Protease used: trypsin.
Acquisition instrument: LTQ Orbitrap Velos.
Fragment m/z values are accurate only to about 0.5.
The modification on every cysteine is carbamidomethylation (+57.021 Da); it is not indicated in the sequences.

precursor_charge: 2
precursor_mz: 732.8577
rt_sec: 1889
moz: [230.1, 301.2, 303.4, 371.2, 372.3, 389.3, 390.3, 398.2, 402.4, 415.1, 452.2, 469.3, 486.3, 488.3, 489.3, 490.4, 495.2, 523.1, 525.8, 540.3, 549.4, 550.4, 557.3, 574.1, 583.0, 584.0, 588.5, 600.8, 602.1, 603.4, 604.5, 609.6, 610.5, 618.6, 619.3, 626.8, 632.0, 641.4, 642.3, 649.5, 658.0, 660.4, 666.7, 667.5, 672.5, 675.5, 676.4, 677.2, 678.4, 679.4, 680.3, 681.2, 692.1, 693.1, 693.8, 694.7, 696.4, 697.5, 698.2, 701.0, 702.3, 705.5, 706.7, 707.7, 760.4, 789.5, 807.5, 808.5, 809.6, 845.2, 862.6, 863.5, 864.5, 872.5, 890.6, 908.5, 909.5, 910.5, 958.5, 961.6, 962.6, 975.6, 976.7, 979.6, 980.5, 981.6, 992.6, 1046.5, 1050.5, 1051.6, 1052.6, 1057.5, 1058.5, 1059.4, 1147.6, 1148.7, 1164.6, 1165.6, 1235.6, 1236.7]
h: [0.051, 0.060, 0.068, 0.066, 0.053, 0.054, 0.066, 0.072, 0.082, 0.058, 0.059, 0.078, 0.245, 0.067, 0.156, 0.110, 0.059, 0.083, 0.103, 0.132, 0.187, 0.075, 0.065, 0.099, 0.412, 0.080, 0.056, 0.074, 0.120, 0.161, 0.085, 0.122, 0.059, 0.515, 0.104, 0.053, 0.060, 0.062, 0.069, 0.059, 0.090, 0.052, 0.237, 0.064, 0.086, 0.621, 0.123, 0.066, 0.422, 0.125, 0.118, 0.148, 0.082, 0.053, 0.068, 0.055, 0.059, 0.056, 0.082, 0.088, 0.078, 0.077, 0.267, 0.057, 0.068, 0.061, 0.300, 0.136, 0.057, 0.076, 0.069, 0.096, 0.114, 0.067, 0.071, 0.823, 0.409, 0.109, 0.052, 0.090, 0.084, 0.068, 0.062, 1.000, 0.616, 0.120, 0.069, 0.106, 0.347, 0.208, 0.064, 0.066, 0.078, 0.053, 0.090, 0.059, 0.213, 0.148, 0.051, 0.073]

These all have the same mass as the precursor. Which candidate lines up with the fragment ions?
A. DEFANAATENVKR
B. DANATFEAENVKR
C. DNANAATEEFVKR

Choice C (DNANAATEEFVKR).

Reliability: very high
Labelled peaks:
b2: 230.1
b3: 301.2
y2: 303.4
b4-NH3: 398.2
y3: 402.4
b4: 415.1
b5-NH3: 469.3
b5: 486.3
y9++: 525.8
b6-NH3: 540.3
y4: 549.4
y4 isotope: 550.4
b6: 557.3
y10++: 583.0
y11++: 618.6
b7-NH3: 641.4
y5-H2O: 660.4
y12++: 675.5
y5: 678.4
y5 isotope: 679.4
y6-H2O: 789.5
y6: 807.5
y6 isotope: 808.5
y7-H2O: 890.6
y7: 908.5
y7 isotope: 909.5
y8-H2O: 961.6
y8: 979.6
y8 isotope: 980.5
b10-NH3: 1046.5
y9: 1050.5
y9 isotope: 1051.6
y10-NH3: 1147.6
y10-NH3 isotope: 1148.7
y10: 1164.6
y10 isotope: 1165.6
y11: 1235.6